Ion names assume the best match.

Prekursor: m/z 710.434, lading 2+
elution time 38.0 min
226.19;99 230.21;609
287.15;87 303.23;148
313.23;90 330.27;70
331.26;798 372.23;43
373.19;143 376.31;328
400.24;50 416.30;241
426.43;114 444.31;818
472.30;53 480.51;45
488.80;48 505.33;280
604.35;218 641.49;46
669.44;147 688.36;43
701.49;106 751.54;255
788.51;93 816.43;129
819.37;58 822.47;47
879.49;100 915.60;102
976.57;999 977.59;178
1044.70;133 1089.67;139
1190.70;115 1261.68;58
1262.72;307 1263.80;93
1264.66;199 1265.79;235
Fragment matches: 303.23 [a1] | 331.26 [b1] | 376.31 [y1] | 416.30 [a2] | 426.43 [b2-18] | 444.31 [b2] | 488.80 [y6^2] | 505.33 [y2] | 604.35 [y3] | 641.49 [a4] | 669.44 [b4] | 701.49 [p-18^2] | 751.54 [y4] | 788.51 [a5] | 816.43 [b5] | 879.49 [y5] | 915.60 [b6] | 976.57 [y6] | 977.59 [y6 M+1] | 1044.70 [b7] | 1089.67 [y7]
Hits:
#1 [+229.1629]-TLPQFVEK[+229.1629]: secure, 99%
PTMs: a TMT 6/10/11-plex tag on the N-terminus and a TMT 6/10/11-plex tag on K8
Molecular formula: C61[13C]8H112N12[15N]2O17
Explained intensity: 69%
Backbone bonds with an ion: 7 of 7
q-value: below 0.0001
Organism: Mus musculus
Order not fixed by the main ion series: none

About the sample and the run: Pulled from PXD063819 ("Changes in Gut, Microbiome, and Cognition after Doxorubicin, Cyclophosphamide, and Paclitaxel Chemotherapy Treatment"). The material is from Mus musculus. The proteins had been digested by trypsin. Instrument for these spectra: Orbitrap Eclipse. MS2 resolution: low (0.5 m/z tolerance).